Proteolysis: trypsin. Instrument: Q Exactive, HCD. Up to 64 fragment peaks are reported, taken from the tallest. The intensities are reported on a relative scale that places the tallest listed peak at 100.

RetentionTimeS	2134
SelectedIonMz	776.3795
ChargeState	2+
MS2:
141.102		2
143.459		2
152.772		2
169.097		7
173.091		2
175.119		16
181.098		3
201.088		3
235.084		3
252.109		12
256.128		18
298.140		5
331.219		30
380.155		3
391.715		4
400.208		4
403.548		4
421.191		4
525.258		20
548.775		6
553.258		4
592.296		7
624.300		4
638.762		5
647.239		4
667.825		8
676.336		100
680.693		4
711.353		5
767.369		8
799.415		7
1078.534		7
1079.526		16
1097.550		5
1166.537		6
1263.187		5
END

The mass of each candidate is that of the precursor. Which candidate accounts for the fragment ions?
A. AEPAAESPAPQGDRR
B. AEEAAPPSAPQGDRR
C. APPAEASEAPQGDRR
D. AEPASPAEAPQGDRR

Candidate D, AEPASPAEAPQGDRR.

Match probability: 99%
Assigned peaks:
int PA-CO: 141.102
int PA: 169.097
a2: 173.091
y1: 175.119
b2: 201.088
int PAS: 256.128
b3: 298.140
y2: 331.219
y7(2+): 400.208
y10(2+): 548.775
b6: 553.258
y11(2+): 592.296
b7: 624.300
y13-NH3(2+): 667.825
y13(2+): 676.336
y6-NH3: 711.353
p-H2O(2+): 767.369
y7: 799.415
y10-H2O: 1078.534
y10-NH3: 1079.526
y11-NH3: 1166.537